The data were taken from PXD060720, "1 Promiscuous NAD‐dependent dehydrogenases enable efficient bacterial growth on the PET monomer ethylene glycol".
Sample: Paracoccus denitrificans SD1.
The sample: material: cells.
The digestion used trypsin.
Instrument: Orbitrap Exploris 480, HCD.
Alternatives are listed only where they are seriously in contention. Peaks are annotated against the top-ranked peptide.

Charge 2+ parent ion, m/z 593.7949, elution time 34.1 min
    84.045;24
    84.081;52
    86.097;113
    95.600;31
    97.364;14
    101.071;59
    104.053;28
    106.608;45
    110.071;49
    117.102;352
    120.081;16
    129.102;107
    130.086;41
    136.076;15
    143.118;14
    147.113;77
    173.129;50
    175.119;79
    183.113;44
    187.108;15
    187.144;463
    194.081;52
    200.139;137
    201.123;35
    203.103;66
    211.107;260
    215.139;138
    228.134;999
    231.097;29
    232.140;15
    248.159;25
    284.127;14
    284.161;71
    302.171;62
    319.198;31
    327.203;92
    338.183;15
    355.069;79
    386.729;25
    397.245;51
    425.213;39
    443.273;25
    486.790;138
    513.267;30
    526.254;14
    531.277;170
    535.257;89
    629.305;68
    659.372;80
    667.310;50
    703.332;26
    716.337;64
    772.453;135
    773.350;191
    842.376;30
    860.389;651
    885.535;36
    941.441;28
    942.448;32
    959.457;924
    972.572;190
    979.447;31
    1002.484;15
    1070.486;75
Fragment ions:
84.045	imm. Q-17
101.071	imm. Q
120.081	imm. F
136.076	imm. Y
175.119	y1
187.108	VS internal
200.139	a2
211.107	b2-17
228.134	b2
327.203	b3
338.183	y2
425.213	y3
535.257	y10-18^2+
629.305	y5
716.337	y6
773.350	y7
842.376	y8-18
860.389	y8
941.441	y9-18
942.448	y9-18 isotope
959.457	y9
1070.486	y10-17
Peptide call: VQVSGSGFSYR (confidence 99%)
Chemical formula: C52H79N15O17 | Share of listed intensity explained: 56% | Backbone bonds with an ion: 8 of 10 | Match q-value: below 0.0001 | Source protein: FxsA cytoplasmic membrane protein (Pden_2785, A1B5S5) | Location: 114-124 | Precursor neutral mass: 1185.575 Da
Likely co-fragmented peptide: TLSIIKPDATK [z=2] - y1 147.113, b2 215.139, y2 248.159, b3 302.171, y3 319.198, y5 531.277, y6 659.372, y7 772.453, y8 885.535, y9 972.572